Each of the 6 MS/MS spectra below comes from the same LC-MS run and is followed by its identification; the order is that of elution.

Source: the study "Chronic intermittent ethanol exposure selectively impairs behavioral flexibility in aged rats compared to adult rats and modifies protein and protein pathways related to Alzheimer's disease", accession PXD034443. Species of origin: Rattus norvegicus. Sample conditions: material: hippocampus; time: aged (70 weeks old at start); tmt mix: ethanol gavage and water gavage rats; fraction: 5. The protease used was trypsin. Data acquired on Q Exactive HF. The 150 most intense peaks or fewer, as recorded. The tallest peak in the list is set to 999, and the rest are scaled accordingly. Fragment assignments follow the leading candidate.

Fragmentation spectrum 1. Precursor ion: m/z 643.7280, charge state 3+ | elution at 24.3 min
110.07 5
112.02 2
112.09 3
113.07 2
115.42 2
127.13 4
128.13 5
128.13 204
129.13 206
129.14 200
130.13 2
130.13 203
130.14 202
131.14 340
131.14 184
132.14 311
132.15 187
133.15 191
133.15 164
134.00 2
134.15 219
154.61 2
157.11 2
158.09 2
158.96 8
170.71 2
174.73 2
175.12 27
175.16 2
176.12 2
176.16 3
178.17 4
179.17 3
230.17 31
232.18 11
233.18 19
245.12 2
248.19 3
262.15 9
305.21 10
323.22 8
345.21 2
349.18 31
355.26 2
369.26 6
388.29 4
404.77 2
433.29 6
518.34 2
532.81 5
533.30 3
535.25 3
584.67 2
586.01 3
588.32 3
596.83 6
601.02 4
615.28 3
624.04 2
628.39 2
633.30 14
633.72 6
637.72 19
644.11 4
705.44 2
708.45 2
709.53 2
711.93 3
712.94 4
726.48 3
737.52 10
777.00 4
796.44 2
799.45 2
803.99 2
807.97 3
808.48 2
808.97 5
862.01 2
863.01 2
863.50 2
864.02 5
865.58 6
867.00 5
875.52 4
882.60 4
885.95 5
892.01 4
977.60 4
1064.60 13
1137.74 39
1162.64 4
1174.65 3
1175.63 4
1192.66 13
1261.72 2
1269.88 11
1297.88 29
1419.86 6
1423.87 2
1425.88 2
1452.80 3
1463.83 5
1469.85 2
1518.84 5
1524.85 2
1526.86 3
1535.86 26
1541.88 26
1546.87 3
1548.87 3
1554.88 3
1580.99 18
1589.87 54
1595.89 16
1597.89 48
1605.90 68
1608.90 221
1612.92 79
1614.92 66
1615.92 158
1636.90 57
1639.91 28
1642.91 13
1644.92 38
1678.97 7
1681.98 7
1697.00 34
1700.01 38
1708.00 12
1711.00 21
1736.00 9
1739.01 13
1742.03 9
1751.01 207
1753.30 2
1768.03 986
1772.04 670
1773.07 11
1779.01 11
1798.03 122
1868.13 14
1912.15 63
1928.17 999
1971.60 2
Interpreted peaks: y1 +R = 175.12; y2 +S = 262.15; y3 +S = 349.18; y5 +GE = 535.25; y7 +K[TMTpro]P = 1064.60; y7(2+) = 532.81; y8 +Q = 1192.66; y8(2+) = 596.83; b1 +[TMTpro]-K[TMTpro] = 737.52; b1(2+) = 369.26; b2 +Q = 865.58; b2(2+) = 433.29; b3 +K[TMTpro] = 1297.88; b5(2+) +PG = 726.48; b6 +E = 1580.99; y1-H2O = 157.11; y1-NH3 = 158.09; y2-NH3 = 245.12; y6-NH3 = 615.28; y8-H2O = 1174.65; y8-NH3 = 1175.63; y8-NH3(2+) = 588.32; a1 = 709.53; a3 = 1269.88; precursor-H2O(3+) = 637.72; R-NH3 immonium = 112.09; cleaved tag = 305.21; reporter = 127.13; reporter = 128.13; reporter = 128.13; reporter = 129.13; reporter = 129.14; reporter = 130.13; reporter = 130.13; reporter = 130.14; reporter = 131.14; reporter = 131.14; reporter = 132.14; reporter = 132.15; reporter = 133.15; reporter = 133.15; reporter = 134.15; y1 iso1 = 176.12
Top hit: [TMTpro]-K[TMTpro]QK[TMTpro]PGESSR, 0.90
Monoisotopic mass: 1928.1625 Da; Intensity explained: 39%; Species: Rattus norvegicus; Order not fixed by the main ion series: none

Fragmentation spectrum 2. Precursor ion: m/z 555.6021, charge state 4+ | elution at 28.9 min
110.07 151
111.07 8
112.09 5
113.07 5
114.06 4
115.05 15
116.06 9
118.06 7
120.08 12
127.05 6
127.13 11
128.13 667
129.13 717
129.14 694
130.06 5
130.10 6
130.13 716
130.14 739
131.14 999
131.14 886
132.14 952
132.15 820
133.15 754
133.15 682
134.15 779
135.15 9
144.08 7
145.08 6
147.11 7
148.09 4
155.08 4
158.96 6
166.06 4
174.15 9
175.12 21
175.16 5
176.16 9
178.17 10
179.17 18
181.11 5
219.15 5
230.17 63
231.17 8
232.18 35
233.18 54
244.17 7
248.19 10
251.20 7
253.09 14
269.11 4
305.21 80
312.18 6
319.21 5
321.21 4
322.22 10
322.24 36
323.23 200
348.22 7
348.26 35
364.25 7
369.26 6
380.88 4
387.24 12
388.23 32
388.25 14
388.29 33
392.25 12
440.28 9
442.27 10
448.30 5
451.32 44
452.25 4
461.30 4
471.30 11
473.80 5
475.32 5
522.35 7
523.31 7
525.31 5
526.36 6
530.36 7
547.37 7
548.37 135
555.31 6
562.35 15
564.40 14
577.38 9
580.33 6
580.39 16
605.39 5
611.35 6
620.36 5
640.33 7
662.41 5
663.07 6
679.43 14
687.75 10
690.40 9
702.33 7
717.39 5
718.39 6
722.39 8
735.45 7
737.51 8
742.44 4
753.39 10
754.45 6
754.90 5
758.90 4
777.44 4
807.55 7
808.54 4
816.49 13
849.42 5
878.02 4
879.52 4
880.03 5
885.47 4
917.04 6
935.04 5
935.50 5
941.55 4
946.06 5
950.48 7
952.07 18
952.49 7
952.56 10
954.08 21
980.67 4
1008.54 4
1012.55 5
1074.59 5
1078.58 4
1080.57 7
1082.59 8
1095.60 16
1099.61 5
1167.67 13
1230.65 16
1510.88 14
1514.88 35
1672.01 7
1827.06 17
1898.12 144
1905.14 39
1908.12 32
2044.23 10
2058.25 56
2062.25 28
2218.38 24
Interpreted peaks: y1 +K[TMTpro] = 451.32; y2 +P = 548.37; y3 +K[TMTpro] = 980.67; y4(2+) +A = 526.36; y7(3+) +SGE = 442.27; b1 +[TMTpro]-K[TMTpro] = 737.51; b1(2+) = 369.26; b2 +A = 808.54; b3(2+) +S = 448.30; b7(2+) = 620.36; b8 +K[TMTpro] = 1672.01; y2-H2O = 530.36; b7-H2O(2+) = 611.35; cleaved tag = 305.21; reporter = 127.13; reporter = 128.13; reporter = 129.13; reporter = 129.14; reporter = 130.13; reporter = 130.14; reporter = 131.14; reporter = 131.14; reporter = 132.14; reporter = 132.15; reporter = 133.15; reporter = 133.15; reporter = 134.15; reporter = 135.15
Top hit: [TMTpro]-K[TMTpro]ASSGEAK[TMTpro]PK[TMTpro], 0.90
Monoisotopic mass: 2218.3791 Da; Intensity explained: 84%; Species: Rattus norvegicus; Order not fixed by the main ion series: S4-E6

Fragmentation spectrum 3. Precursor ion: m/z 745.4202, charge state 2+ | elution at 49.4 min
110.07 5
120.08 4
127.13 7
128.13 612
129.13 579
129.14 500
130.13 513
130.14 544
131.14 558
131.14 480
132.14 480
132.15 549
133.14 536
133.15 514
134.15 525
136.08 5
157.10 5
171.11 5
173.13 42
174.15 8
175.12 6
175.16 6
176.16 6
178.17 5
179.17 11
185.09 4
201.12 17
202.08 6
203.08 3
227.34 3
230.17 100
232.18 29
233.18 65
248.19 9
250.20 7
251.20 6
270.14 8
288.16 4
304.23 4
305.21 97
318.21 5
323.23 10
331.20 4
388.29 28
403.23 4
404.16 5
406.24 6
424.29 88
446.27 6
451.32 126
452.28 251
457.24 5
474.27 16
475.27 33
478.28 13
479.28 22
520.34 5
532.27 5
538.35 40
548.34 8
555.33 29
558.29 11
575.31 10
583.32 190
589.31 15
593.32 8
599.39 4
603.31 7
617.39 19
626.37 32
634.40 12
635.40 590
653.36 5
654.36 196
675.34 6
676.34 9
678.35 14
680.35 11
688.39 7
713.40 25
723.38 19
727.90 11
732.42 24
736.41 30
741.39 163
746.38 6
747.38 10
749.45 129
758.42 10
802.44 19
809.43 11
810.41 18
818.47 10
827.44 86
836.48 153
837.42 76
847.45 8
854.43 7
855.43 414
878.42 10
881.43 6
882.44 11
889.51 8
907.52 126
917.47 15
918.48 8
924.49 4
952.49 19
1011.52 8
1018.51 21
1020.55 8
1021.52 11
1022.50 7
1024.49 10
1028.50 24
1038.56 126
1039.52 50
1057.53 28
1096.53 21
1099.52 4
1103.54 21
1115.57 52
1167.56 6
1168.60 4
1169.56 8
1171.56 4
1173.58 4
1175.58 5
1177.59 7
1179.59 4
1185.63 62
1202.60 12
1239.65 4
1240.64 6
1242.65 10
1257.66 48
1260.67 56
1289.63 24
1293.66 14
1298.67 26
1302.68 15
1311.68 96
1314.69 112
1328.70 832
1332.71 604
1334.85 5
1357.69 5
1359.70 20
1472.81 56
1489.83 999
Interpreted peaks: y1 +K[TMTpro] = 451.32; y2 +S = 538.35; y3 +P = 635.40; y4 +N = 749.45; y5 +S = 836.48; y6 +A = 907.52; y7 +M = 1038.56; b1 +[TMTpro]-F = 452.28; b2 +M = 583.32; b3 +A = 654.36; b4 +S = 741.39; b5 +N = 855.43; b6 +P = 952.49; b7 +S = 1039.52; y2-H2O = 520.34; y3-H2O = 617.39; y4-NH3 = 732.42; y5-H2O = 818.47; y6-H2O = 889.51; y7-H2O = 1020.55; b4-H2O = 723.38; b5-H2O = 837.42; b7-NH3 = 1022.50; a1 = 424.29; a2 = 555.33; a3 = 626.37; a4 = 713.40; a5 = 827.44; a6 = 924.49; a7 = 1011.52; precursor-H2O(2+) = 736.41; precursor = 1489.83; internal PS-CO = 157.10; internal PS = 185.09; internal SN = 202.08; internal MA = 203.08; internal MASN = 404.16; F immonium = 120.08; cleaved tag = 305.21; reporter = 127.13; reporter = 128.13; reporter = 129.13; reporter = 129.14; reporter = 130.13; reporter = 130.14; reporter = 131.14; reporter = 131.14; reporter = 132.14; reporter = 132.15; reporter = 133.14; reporter = 133.15; reporter = 134.15
Top hit: [TMTpro]-FMASNPSK[TMTpro], 0.99
Monoisotopic mass: 1488.8256 Da; Intensity explained: 78%; Order not fixed by the main ion series: none

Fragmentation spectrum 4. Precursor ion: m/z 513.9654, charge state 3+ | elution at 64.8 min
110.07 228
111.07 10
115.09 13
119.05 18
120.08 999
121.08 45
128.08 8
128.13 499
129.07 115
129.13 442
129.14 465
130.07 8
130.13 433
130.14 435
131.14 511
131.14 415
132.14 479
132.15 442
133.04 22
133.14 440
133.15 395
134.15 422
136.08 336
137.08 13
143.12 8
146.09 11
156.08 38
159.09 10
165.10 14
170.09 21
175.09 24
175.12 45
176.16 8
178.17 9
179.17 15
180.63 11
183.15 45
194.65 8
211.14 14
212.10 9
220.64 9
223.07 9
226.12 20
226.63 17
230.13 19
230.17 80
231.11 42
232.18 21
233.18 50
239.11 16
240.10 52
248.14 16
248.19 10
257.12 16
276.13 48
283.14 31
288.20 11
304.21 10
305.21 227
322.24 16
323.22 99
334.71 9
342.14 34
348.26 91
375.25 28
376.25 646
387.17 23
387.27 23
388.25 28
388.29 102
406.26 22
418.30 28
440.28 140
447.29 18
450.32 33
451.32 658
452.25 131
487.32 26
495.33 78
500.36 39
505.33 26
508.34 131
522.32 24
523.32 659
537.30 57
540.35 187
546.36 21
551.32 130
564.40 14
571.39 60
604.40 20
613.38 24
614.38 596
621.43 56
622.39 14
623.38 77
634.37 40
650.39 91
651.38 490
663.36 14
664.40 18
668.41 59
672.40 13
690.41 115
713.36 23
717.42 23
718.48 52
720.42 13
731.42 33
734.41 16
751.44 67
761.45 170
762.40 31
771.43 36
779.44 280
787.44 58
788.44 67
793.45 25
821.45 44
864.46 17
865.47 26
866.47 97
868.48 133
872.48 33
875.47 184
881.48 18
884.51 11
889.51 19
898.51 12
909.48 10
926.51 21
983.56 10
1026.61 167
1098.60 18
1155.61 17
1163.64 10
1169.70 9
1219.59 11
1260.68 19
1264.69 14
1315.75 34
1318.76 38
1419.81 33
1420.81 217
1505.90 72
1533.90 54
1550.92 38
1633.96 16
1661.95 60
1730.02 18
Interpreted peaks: y1 +K[TMTpro] = 451.32; y2 +Y = 614.38; y3 +F = 761.45; y4 +Q = 889.51; b1 +[TMTpro]-A = 376.25; b2 +F = 523.32; b3 +Q = 651.38; b4 +Q = 779.44; b5 +F = 926.51; y4-NH3 = 872.48; b4-NH3 = 762.40; b5-NH3 = 909.48; a1 = 348.26; a2 = 495.33; a3 = 623.38; a4 = 751.44; a5 = 898.51; internal FQ-CO = 248.14; internal QQ = 257.12; internal FQ = 276.13; F immonium = 120.08; Y immonium = 136.08; cleaved tag = 305.21; reporter = 128.13; reporter = 129.13; reporter = 129.14; reporter = 130.13; reporter = 130.14; reporter = 131.14; reporter = 131.14; reporter = 132.14; reporter = 132.15; reporter = 133.14; reporter = 133.15; reporter = 134.15; F immonium iso1 = 121.08; Y immonium iso1 = 137.08
Top hit: [TMTpro]-AFQQFYK[TMTpro], 0.99
Monoisotopic mass: 1538.8742 Da; Intensity explained: 70%; Order not fixed by the main ion series: none

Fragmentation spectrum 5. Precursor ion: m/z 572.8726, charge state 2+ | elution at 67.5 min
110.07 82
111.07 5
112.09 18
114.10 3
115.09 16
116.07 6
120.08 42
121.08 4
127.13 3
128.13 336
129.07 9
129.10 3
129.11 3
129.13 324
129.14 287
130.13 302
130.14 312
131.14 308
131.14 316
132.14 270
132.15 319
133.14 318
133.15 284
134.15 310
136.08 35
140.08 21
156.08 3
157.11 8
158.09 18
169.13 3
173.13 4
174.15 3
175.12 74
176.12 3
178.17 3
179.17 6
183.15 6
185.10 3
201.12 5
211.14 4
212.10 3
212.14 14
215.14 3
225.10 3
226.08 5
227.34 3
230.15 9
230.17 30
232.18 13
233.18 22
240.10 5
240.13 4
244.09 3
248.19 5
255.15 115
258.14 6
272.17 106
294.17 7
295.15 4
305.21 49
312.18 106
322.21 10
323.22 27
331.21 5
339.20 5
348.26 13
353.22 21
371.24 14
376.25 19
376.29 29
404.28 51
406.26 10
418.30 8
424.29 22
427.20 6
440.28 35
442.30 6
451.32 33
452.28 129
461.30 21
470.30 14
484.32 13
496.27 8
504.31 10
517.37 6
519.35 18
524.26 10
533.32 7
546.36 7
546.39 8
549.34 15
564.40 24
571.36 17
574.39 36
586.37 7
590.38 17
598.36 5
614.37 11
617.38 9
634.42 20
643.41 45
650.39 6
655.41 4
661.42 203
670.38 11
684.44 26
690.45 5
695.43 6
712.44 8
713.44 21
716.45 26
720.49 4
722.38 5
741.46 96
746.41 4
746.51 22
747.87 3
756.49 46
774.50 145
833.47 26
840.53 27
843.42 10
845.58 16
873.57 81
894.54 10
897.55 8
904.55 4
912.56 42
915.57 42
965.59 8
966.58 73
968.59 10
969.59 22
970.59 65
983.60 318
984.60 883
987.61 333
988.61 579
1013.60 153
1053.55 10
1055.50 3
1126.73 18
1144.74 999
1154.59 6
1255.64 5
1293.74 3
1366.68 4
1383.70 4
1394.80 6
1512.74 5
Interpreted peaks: y1 +R = 175.12; y2 +P = 272.17; y3 +V = 371.24; y4 +L = 484.32; y6 +LS = 684.44; y7 +G = 741.46; b1 +[TMTpro]-V = 404.28; b2 +G = 461.30; b4 +LS = 661.42; b5 +L = 774.50; b6 +V = 873.57; y1-H2O = 157.11; y1-NH3 = 158.09; y2-NH3 = 255.15; b4-H2O = 643.41; b5-H2O = 756.49; a1 = 376.29; a3 = 546.39; a5 = 746.51; a6 = 845.58; precursor = 1144.74; R-NH3 immonium = 112.09; R immonium = 129.11; cleaved tag = 305.21; reporter = 127.13; reporter = 128.13; reporter = 129.13; reporter = 129.14; reporter = 130.13; reporter = 130.14; reporter = 131.14; reporter = 131.14; reporter = 132.14; reporter = 132.15; reporter = 133.14; reporter = 133.15; reporter = 134.15; y1 iso1 = 176.12
Top hit: [TMTpro]-VGLSLVPR, 0.99
Monoisotopic mass: 1143.7300 Da; Intensity explained: 60%; Order not fixed by the main ion series: L3-S4

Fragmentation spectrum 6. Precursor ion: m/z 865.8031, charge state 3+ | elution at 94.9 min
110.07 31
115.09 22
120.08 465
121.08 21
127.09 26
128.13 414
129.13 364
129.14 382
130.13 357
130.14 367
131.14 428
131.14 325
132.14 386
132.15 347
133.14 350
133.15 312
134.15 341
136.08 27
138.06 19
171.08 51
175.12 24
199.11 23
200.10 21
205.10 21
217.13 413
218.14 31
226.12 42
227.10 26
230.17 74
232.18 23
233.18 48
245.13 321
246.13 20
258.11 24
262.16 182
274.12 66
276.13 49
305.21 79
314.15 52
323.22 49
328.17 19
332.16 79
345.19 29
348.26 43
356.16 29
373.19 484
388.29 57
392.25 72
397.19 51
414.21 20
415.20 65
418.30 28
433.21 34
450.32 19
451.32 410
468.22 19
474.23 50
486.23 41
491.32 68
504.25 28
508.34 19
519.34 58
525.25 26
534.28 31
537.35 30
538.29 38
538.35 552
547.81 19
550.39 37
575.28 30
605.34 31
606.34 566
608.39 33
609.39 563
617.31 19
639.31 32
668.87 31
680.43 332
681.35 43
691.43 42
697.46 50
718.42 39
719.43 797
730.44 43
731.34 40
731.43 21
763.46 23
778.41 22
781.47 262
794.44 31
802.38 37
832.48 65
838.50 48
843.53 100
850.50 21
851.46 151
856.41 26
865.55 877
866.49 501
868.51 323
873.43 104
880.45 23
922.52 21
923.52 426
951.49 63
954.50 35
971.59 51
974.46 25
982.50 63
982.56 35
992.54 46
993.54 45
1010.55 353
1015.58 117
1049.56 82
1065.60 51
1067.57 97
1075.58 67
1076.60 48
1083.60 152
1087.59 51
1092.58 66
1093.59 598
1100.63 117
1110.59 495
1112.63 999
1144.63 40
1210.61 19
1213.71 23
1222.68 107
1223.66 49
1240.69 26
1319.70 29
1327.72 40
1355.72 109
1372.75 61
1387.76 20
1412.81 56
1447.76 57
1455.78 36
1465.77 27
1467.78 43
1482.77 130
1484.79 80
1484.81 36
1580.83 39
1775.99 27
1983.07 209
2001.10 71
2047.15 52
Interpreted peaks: y1 +K[TMTpro] = 451.32; y2 +S = 538.35; y3 +A = 609.39; y4 +A = 680.43; y5 +T = 781.47; y6 +S = 868.51; y7 +F = 1015.58; y8 +P = 1112.63; y9 +Q = 1240.69; y10 +F = 1387.76; y11 +P = 1484.81; b1 +[TMTpro]-S = 392.25; b2 +V = 491.32; b3 +D = 606.34; b4 +I = 719.43; b6 +FG = 923.52; b7 +S = 1010.55; b10 +TPF = 1355.72; b12 +QP = 1580.83; y5-H2O = 763.46; y6-H2O = 850.50; y8-H2O(2+) = 547.81; y9-H2O = 1222.68; y9-NH3 = 1223.66; y11-NH3 = 1467.78; b7-H2O = 992.54; b8-H2O = 1093.59; b11-H2O = 1465.77; a4 = 691.43; a7 = 982.56; a10 = 1327.72; internal TP = 199.11; internal FG = 205.10; internal PF-CO = 217.13; internal QP = 226.12; internal PF = 245.13; internal FQ = 276.13; internal PFS-H2O = 314.15; internal PFS = 332.16; internal PFQ = 373.19; internal DIFG = 433.21; internal TPFQ = 474.23; internal PFSTA = 504.25; internal PFSTAA = 575.28; internal PFQPF = 617.31; F immonium = 120.08; cleaved tag = 305.21; reporter = 128.13; reporter = 129.13; reporter = 129.14; reporter = 130.13; reporter = 130.14; reporter = 131.14; reporter = 131.14; reporter = 132.14; reporter = 132.15; reporter = 133.14; reporter = 133.15; reporter = 134.15; F immonium iso1 = 121.08; internal PF-CO iso1 = 218.14; internal PF iso1 = 246.13; b7-H2O iso1 = 993.54
Top hit: [TMTpro]-SVDIFGSTPFQPFSTAASK[TMTpro], 0.99
Monoisotopic mass: 2594.3877 Da; Intensity explained: 69%; Order not fixed by the main ion series: F5-G6